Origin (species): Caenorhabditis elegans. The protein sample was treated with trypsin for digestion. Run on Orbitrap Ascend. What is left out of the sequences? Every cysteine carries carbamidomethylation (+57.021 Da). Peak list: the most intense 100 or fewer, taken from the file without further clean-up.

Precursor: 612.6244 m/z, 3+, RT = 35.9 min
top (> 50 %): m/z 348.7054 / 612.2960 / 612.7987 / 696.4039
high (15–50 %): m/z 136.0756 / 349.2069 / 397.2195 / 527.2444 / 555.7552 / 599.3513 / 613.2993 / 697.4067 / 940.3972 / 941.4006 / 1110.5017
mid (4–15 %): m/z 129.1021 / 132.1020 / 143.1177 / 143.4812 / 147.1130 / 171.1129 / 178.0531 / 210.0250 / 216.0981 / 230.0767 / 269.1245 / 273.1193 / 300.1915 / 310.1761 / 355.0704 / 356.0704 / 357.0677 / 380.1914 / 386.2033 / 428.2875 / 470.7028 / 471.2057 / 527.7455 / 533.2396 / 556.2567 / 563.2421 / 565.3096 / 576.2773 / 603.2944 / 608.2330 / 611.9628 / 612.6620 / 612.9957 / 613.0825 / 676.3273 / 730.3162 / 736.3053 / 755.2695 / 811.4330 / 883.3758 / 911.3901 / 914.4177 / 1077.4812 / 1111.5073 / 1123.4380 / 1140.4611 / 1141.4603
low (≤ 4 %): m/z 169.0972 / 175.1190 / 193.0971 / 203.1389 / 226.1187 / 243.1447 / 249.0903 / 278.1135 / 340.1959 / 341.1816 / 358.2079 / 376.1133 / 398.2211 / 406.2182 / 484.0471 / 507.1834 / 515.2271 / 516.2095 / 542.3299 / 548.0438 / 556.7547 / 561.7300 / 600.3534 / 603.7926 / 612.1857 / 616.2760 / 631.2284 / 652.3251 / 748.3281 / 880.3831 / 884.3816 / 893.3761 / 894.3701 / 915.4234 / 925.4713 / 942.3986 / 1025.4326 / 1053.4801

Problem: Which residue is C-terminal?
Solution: Leucine or isoleucine, i.e. L/I.

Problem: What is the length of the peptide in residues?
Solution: 18 residues.

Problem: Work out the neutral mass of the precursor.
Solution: Neutral mass: 1834.851 Da; formula: (m/z − 1.00728) × 3.

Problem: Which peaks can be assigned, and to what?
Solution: y1 +L at 132.1020, y2 +A at 203.1389, y3 +P at 300.1915, y4 +K at 428.2875, y5 +N at 542.3299, y6 +G at 599.3513, y7 +P at 696.4039, y7^2 at 348.7054, y8 +D at 811.4330, y8^2 at 406.2182, y9 +N at 925.4713, b2 +TN at 216.0981, b3 +G at 273.1193, b4 +I at 386.2033, b5 +M[Oxidation] at 533.2396, b8 +TGG at 748.3281, b9 +Y at 911.3901, b10 +N at 1025.4326, b11 +D at 1140.4611, y7-NH3^2 at 340.1959, b5-H2O at 515.2271, b5-NH3 at 516.2095, b6-H2O at 616.2760, b8-H2O at 730.3162, b9-H2O at 893.3761, b11-NH3 at 1123.4380, a4 at 358.2079, internal-GI-CO at 143.1177, internal-PA at 169.0972, internal-GI at 171.1129, internal-ND at 230.0767, internal-NK at 243.1447, internal-M[Oxidation]T at 249.0903, internal-PGN at 269.1245, internal-YN at 278.1135, internal-PGNK at 397.2195, internal-PGNKPA at 565.3096, immonium Y at 136.0756, y7^2 13C at 349.2069, internal-PGNK 13C at 398.2211, y6 13C at 600.3534, y7 13C at 697.4067, b11 13C at 1141.4603

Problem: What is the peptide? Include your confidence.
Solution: TNGIM[Oxidation]TGGYNDPGNKPAL
Assignment confidence: 99%
Next best: none found

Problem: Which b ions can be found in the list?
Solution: b2, b3, b4, b5, b8, b9, b10 and b11.

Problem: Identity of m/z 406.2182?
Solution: m/z 406.2182 = y8^2; the last 8 residues (DPGNKPAL), charge 2+.

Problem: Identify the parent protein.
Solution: Mitotic chromosome and X-chromosome-associated protein mix-1 (mix-1, Q09591), residues 673 to 690.

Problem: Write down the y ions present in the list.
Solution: y1, y2, y3, y4, y5, y6, y7, y8 and y9.